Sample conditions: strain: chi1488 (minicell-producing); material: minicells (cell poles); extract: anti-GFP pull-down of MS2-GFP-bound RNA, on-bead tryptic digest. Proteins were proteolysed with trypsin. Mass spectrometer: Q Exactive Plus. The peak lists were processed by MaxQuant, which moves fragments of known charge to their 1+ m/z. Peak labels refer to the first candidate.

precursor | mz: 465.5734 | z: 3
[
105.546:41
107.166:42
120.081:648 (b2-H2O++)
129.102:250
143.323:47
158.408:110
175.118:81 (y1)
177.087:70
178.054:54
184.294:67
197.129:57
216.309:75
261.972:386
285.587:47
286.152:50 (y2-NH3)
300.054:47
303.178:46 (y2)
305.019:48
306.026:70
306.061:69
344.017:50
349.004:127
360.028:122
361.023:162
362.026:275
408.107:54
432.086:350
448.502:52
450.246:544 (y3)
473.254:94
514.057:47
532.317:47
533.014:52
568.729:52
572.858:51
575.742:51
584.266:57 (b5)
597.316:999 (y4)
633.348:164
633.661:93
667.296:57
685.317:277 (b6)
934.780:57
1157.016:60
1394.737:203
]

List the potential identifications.
KQDPDTLFFQR 99%

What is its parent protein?
Ubiquinone biosynthesis accessory factor UbiT (ubiT, P64601), residues 104 to 114.

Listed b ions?
b5 and b6.